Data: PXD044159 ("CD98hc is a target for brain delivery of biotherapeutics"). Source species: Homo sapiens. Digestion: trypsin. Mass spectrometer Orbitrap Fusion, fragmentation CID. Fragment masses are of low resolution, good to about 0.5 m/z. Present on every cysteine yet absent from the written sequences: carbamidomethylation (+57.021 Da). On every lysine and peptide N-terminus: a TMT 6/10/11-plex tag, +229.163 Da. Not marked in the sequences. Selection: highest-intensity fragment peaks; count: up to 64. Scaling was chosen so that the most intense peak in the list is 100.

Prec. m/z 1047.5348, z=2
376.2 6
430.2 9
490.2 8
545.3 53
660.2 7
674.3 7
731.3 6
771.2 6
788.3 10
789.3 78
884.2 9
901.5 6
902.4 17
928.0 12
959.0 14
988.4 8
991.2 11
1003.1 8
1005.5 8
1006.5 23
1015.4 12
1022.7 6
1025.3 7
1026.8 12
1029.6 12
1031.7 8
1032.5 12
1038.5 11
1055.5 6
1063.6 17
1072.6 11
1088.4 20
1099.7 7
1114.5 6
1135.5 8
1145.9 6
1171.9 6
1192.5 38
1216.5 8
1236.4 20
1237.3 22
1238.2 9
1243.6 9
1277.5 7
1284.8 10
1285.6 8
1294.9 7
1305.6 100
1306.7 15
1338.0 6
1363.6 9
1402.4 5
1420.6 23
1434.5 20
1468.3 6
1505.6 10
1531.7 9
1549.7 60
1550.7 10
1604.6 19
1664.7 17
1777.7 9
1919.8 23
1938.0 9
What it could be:
1. SIDEDIGEQFAAVSLDR [0.99]
Modifications: only the fixed ones; Chemical formula: C87[13C]4H145N22[15N]O33; Calculated monoisotopic mass: 2093.0480 Da; Matched intensity: 66%; Backbone bonds with an ion: 14 of 16; Species: Homo sapiens; Neutral mass: 2093.055 Da
Peaks accounted for:
* 490.2 = y_4
* 660.2 = y_6
* 731.3 = y_7
* 1006.5 = y_9
* 1135.5 = y_10
* 1192.5 = y_11
* 1305.6 = y_12
* 1420.6 = y_13
* 1549.7 = y_14
* 1664.7 = y_15
* 1777.7 = y_16
* 430.2 = b_2
* 545.3 = b_3
* 674.3 = b_4
* 789.3 = b_5
* 902.4 = b_6
* 1088.4 = b_8
* 1216.5 = b_9
* 1363.6 = b_10
* 1434.5 = b_11
* 1505.6 = b_12
* 1604.6 = b_13
* 1919.8 = b_16
* 988.4 = y_9-H2O
* 1531.7 = y_14-H2O
* 771.2 = b_5-H2O
* 1038.5 = parent-H2O++
* 1306.7 = y_12 13C
* 1550.7 = y_14 13C